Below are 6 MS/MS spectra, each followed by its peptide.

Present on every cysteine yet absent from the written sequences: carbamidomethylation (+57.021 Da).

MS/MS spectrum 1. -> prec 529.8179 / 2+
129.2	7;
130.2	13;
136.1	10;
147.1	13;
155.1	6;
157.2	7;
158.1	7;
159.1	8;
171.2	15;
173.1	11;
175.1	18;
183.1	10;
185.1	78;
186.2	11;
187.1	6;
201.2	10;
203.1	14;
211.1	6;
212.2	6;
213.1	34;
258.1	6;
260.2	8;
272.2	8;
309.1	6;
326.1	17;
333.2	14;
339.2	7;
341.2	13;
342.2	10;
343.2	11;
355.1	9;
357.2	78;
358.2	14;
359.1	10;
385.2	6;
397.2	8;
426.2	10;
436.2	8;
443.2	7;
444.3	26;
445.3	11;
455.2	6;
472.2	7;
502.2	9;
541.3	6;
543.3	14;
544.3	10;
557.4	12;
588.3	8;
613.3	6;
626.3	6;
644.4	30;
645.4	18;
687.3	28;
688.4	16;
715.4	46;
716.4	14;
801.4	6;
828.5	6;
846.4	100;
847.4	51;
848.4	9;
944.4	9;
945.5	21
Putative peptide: LVMASLSPLK (confident)
PTMs: none; Intensity explained: 58%; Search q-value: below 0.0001; Protein: Uncharacterized protein (Tery_4353, Q10WM9); Residues: 85-94; Measured neutral mass: 1057.621 Da
Fragment ions:
129.2	7 (y1-H2O);
130.2	13 (?);
136.1	10 (?);
147.1	13 (y1);
155.1	6 (?);
157.2	7 (?);
158.1	7 (?);
159.1	8 (?);
171.2	15 (?);
173.1	11 (?);
175.1	18 (?);
183.1	10 (?);
185.1	78 (a2);
186.2	11 (?);
187.1	6 (?);
201.2	10 (?);
203.1	14 (?);
211.1	6 (?);
212.2	6 (?);
213.1	34 (b2);
258.1	6 (?);
260.2	8 (y2);
272.2	8 (?);
309.1	6 (?);
326.1	17 (b3-H2O);
333.2	14 (?);
339.2	7 (y3-H2O);
341.2	13 (?);
342.2	10 (?);
343.2	11 (?);
355.1	9 (?);
357.2	78 (y3);
358.2	14 (y3 iso1);
359.1	10 (?);
385.2	6 (?);
397.2	8 (b4-H2O);
426.2	10 (?);
436.2	8 (?);
443.2	7 (?);
444.3	26 (y4);
445.3	11 (?);
455.2	6 (?);
472.2	7 (?);
502.2	9 (b5);
541.3	6 (?);
543.3	14 (?);
544.3	10 (?);
557.4	12 (y5);
588.3	8 (?);
613.3	6 (?);
626.3	6 (y6-H2O);
644.4	30 (y6);
645.4	18 (?);
687.3	28 (?);
688.4	16 (?);
715.4	46 (y7);
716.4	14 (y7 iso1);
801.4	6 (?);
828.5	6 (y8-H2O);
846.4	100 (y8);
847.4	51 (y8 iso1);
848.4	9 (?);
944.4	9 (?);
945.5	21 (y9)

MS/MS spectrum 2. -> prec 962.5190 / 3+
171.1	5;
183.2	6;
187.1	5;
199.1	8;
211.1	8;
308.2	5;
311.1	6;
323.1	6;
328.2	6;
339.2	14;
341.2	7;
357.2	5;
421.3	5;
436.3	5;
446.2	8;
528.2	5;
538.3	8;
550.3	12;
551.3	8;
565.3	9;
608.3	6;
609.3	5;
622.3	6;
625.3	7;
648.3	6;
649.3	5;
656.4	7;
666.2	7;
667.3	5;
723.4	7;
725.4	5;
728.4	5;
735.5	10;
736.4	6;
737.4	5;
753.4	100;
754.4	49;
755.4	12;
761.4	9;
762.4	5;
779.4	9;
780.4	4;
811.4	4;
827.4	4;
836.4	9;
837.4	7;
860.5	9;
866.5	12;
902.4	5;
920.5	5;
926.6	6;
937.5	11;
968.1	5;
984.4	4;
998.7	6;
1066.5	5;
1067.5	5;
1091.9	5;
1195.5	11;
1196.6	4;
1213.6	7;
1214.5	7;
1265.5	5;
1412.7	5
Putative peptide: ANHLETIGFTEPTPIQAQAIPPLLEGK (confident)
PTMs: none; Intensity explained: 53%; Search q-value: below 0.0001; Protein: RNA helicase (Tery_3732, Q10Y86); Residues: 15-41; Measured neutral mass: 2884.535 Da
Fragment ions:
171.1	5 (?);
183.2	6 (?);
187.1	5 (y2-NH3);
199.1	8 (?);
211.1	8 (?);
308.2	5 (?);
311.1	6 (?);
323.1	6 (b3);
328.2	6 (?);
339.2	14 (?);
341.2	7 (?);
357.2	5 (?);
421.3	5 (?);
436.3	5 (b4);
446.2	8 (y4);
528.2	5 (?);
538.3	8 (?);
550.3	12 (?);
551.3	8 (?);
565.3	9 (b5);
608.3	6 (?);
609.3	5 (?);
622.3	6 (?);
625.3	7 (?);
648.3	6 (b6-H2O);
649.3	5 (?);
656.4	7 (y6);
666.2	7 (b6);
667.3	5 (?);
723.4	7 (?);
725.4	5 (?);
728.4	5 (?);
735.5	10 (y7-H2O);
736.4	6 (?);
737.4	5 (?);
753.4	100 (y7);
754.4	49 (y7 iso1);
755.4	12 (?);
761.4	9 (b7-H2O);
762.4	5 (?);
779.4	9 (b7);
780.4	4 (b7 iso1);
811.4	4 (b15²⁺);
827.4	4 (?);
836.4	9 (b8);
837.4	7 (?);
860.5	9 (?);
866.5	12 (y8);
902.4	5 (?);
920.5	5 (y9-NH3);
926.6	6 (?);
937.5	11 (y9);
968.1	5 (?);
984.4	4 (?);
998.7	6 (?);
1066.5	5 (b10-H2O);
1067.5	5 (?);
1091.9	5 (?);
1195.5	11 (b11-H2O);
1196.6	4 (?);
1213.6	7 (b11);
1214.5	7 (?);
1265.5	5 (?);
1412.7	5 (?)

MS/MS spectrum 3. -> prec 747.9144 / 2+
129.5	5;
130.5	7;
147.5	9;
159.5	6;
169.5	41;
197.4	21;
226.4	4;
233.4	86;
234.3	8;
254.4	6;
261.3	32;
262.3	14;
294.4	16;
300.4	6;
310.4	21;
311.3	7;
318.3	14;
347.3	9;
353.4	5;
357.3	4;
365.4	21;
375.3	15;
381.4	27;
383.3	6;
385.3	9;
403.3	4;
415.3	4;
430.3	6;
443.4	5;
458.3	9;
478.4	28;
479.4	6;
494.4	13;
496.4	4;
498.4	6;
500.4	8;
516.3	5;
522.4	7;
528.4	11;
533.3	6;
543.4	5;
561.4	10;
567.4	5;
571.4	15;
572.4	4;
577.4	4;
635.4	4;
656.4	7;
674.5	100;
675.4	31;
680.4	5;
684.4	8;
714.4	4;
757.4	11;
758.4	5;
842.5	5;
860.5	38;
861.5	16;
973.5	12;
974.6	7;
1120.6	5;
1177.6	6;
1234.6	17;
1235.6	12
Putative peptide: M[+15.9949]LGGFLWPVLAFK (confident)
PTMs: oxidation on M1; Intensity explained: 59%; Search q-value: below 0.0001; Protein: Photosystem I reaction center subunit III (Tery_1634, Q115B4); Residues: 132-144; Measured neutral mass: 1493.814 Da
Fragment ions:
129.5	5 (?);
130.5	7 (?);
147.5	9 (y1);
159.5	6 (?);
169.5	41 (?);
197.4	21 (?);
226.4	4 (?);
233.4	86 (a2);
234.3	8 (?);
254.4	6 (?);
261.3	32 (b2);
262.3	14 (?);
294.4	16 (y2);
300.4	6 (b3-H2O);
310.4	21 (?);
311.3	7 (?);
318.3	14 (b3);
347.3	9 (a4 or y3-H2O);
353.4	5 (?);
357.3	4 (b4-H2O);
365.4	21 (y3);
375.3	15 (b4);
381.4	27 (?);
383.3	6 (?);
385.3	9 (?);
403.3	4 (?);
415.3	4 (?);
430.3	6 (?);
443.4	5 (?);
458.3	9 (?);
478.4	28 (y4);
479.4	6 (y4 iso1);
494.4	13 (a5);
496.4	4 (?);
498.4	6 (?);
500.4	8 (?);
516.3	5 (?);
522.4	7 (b5);
528.4	11 (?);
533.3	6 (?);
543.4	5 (?);
561.4	10 (?);
567.4	5 (?);
571.4	15 (?);
572.4	4 (?);
577.4	4 (y5);
635.4	4 (b6);
656.4	7 (?);
674.5	100 (y6);
675.4	31 (y6 iso1);
680.4	5 (?);
684.4	8 (?);
714.4	4 (?);
757.4	11 (?);
758.4	5 (?);
842.5	5 (?);
860.5	38 (y7);
861.5	16 (y7 iso1);
973.5	12 (y8);
974.6	7 (y8 iso1);
1120.6	5 (?);
1177.6	6 (?);
1234.6	17 (y11);
1235.6	12 (y11 iso1)

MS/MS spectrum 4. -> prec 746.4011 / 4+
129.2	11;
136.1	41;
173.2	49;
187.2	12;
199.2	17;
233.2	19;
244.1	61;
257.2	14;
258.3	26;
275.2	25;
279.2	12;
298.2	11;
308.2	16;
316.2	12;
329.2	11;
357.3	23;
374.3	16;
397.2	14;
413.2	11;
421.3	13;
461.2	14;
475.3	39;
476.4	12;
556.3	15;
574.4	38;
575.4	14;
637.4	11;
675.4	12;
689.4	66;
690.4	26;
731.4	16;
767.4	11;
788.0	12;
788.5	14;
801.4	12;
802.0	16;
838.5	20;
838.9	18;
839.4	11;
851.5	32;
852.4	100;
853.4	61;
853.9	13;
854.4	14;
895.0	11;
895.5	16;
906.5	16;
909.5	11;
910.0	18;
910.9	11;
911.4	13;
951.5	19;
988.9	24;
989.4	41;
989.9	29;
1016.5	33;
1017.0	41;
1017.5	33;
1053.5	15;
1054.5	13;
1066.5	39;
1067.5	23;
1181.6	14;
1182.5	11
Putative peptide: DGALLEGIHFKPPLISEVDVYDVTVQK (confident)
PTMs: none; Intensity explained: 55%; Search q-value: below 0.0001; Protein: SPFH domain, Band 7 family protein (Tery_1873, Q114E5); Residues: 47-73; Measured neutral mass: 2981.575 Da
Fragment ions:
129.2	11 (?);
136.1	41 (Imm-Y);
173.2	49 (b2);
187.2	12 (?);
199.2	17 (?);
233.2	19 (?);
244.1	61 (b3);
257.2	14 (y2-H2O);
258.3	26 (?);
275.2	25 (y2);
279.2	12 (?);
298.2	11 (?);
308.2	16 (?);
316.2	12 (?);
329.2	11 (?);
357.3	23 (b4 or y3-NH3);
374.3	16 (y3);
397.2	14 (?);
413.2	11 (?);
421.3	13 (?);
461.2	14 (?);
475.3	39 (y4);
476.4	12 (y4 iso1);
556.3	15 (y5-H2O);
574.4	38 (y5);
575.4	14 (y5 iso1);
637.4	11 (?);
675.4	12 (?);
689.4	66 (y6);
690.4	26 (y6 iso1);
731.4	16 (?);
767.4	11 (?);
788.0	12 (?);
788.5	14 (?);
801.4	12 (b15²⁺);
802.0	16 (?);
838.5	20 (?);
838.9	18 (?);
839.4	11 (?);
851.5	32 (?);
852.4	100 (y7);
853.4	61 (y7 iso1);
853.9	13 (?);
854.4	14 (?);
895.0	11 (?);
895.5	16 (?);
906.5	16 (b9);
909.5	11 (b17²⁺);
910.0	18 (?);
910.9	11 (?);
911.4	13 (?);
951.5	19 (y8);
988.9	24 (?);
989.4	41 (?);
989.9	29 (?);
1016.5	33 (?);
1017.0	41 (b19²⁺);
1017.5	33 (?);
1053.5	15 (b10);
1054.5	13 (?);
1066.5	39 (y9);
1067.5	23 (y9 iso1);
1181.6	14 (b11);
1182.5	11 (b11 iso1)

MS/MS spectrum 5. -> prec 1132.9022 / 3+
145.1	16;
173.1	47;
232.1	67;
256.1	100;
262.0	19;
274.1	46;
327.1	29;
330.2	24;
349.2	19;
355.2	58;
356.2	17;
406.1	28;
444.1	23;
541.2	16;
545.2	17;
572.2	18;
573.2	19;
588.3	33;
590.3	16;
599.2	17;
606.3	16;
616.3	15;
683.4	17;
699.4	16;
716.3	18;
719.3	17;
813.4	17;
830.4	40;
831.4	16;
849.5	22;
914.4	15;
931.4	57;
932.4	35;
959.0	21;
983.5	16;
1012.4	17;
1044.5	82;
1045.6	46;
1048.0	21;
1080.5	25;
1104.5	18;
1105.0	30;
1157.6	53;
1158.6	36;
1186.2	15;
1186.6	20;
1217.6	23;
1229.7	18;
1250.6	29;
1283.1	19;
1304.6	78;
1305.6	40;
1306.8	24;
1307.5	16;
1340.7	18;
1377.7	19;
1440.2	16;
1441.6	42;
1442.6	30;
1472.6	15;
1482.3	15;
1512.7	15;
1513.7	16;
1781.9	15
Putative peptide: TATVFNSLEYLELAM[+15.9949]NAAHFIITNQQIDGR (fairly confident)
PTMs: oxidation on M15; Intensity explained: 62%; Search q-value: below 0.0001; Protein: Spermatogenesis-associated protein 20-like TRX domain-containing protein (Tery_0863, Q117Q5); Residues: 446-475; Measured neutral mass: 3395.685 Da
Fragment ions:
145.1	16 (a2);
173.1	47 (b2);
232.1	67 (y2);
256.1	100 (b3-H2O);
262.0	19 (?);
274.1	46 (b3);
327.1	29 (?);
330.2	24 (?);
349.2	19 (?);
355.2	58 (b4-H2O);
356.2	17 (b4-H2O iso1);
406.1	28 (?);
444.1	23 (?);
541.2	16 (?);
545.2	17 (?);
572.2	18 (?);
573.2	19 (?);
588.3	33 (y5);
590.3	16 (?);
599.2	17 (?);
606.3	16 (a6);
616.3	15 (b6-H2O);
683.4	17 (?);
699.4	16 (y6-NH3);
716.3	18 (y6);
719.3	17 (?);
813.4	17 (y7-NH3);
830.4	40 (y7);
831.4	16 (y7 iso1);
849.5	22 (y15²⁺);
914.4	15 (?);
931.4	57 (y8);
932.4	35 (y8 iso1);
959.0	21 (?);
983.5	16 (?);
1012.4	17 (?);
1044.5	82 (y9);
1045.6	46 (y9 iso1);
1048.0	21 (?);
1080.5	25 (?);
1104.5	18 (?);
1105.0	30 (?);
1157.6	53 (y10);
1158.6	36 (y10 iso1);
1186.2	15 (?);
1186.6	20 (?);
1217.6	23 (y21²⁺);
1229.7	18 (?);
1250.6	29 (?);
1283.1	19 (?);
1304.6	78 (y11);
1305.6	40 (y11 iso1);
1306.8	24 (?);
1307.5	16 (?);
1340.7	18 (?);
1377.7	19 (?);
1440.2	16 (?);
1441.6	42 (y12);
1442.6	30 (y12 iso1);
1472.6	15 (?);
1482.3	15 (?);
1512.7	15 (y13);
1513.7	16 (y13 iso1);
1781.9	15 (?)

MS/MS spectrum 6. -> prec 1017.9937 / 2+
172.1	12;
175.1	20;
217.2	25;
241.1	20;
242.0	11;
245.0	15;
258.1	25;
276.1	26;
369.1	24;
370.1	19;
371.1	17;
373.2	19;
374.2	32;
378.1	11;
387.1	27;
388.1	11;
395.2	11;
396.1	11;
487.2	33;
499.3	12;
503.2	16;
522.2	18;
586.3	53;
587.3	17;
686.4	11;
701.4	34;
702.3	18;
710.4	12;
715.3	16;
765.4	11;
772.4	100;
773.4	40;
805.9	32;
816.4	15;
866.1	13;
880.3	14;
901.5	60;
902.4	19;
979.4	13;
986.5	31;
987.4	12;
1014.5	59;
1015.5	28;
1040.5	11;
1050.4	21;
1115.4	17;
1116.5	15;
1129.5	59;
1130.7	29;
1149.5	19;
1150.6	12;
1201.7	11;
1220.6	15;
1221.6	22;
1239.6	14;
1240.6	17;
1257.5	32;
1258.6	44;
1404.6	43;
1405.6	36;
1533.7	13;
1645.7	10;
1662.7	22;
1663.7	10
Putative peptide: MIQEEFQDLEGEVLQAR (confident)
PTMs: none; Intensity explained: 55%; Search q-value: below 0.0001; Protein: Transcription termination/antitermination protein NusA (nusA, Q10XM1); Residues: 143-159; Measured neutral mass: 2033.973 Da
Fragment ions:
172.1	12 (?);
175.1	20 (y1);
217.2	25 (a2);
241.1	20 (?);
242.0	11 (?);
245.0	15 (b2);
258.1	25 (?);
276.1	26 (?);
369.1	24 (?);
370.1	19 (?);
371.1	17 (?);
373.2	19 (b3);
374.2	32 (y3);
378.1	11 (?);
387.1	27 (?);
388.1	11 (?);
395.2	11 (?);
396.1	11 (?);
487.2	33 (y4);
499.3	12 (?);
503.2	16 (?);
522.2	18 (?);
586.3	53 (y5);
587.3	17 (y5 iso1);
686.4	11 (?);
701.4	34 (?);
702.3	18 (?);
710.4	12 (?);
715.3	16 (y6);
765.4	11 (?);
772.4	100 (y7);
773.4	40 (y7 iso1);
805.9	32 (?);
816.4	15 (?);
866.1	13 (?);
880.3	14 (?);
901.5	60 (y8);
902.4	19 (y8 iso1);
979.4	13 (?);
986.5	31 (?);
987.4	12 (?);
1014.5	59 (y9);
1015.5	28 (y9 iso1);
1040.5	11 (?);
1050.4	21 (?);
1115.4	17 (?);
1116.5	15 (?);
1129.5	59 (y10);
1130.7	29 (y10 iso1);
1149.5	19 (?);
1150.6	12 (?);
1201.7	11 (?);
1220.6	15 (?);
1221.6	22 (?);
1239.6	14 (y11-H2O);
1240.6	17 (y11-NH3);
1257.5	32 (y11);
1258.6	44 (?);
1404.6	43 (y12);
1405.6	36 (y12 iso1);
1533.7	13 (y13);
1645.7	10 (y14-NH3);
1662.7	22 (y14);
1663.7	10 (y14 iso1)

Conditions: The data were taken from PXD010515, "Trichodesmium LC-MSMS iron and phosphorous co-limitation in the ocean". Sample origin: Trichodesmium erythraeum IMS101. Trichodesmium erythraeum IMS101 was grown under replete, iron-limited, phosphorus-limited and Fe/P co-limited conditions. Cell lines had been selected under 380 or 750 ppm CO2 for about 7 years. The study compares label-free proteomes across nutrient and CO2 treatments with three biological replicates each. Experimental condition: strain: IMS101. Digestion enzyme: trypsin. Spectrometer: Orbitrap Fusion. Fragment tolerance: 0.5 m/z.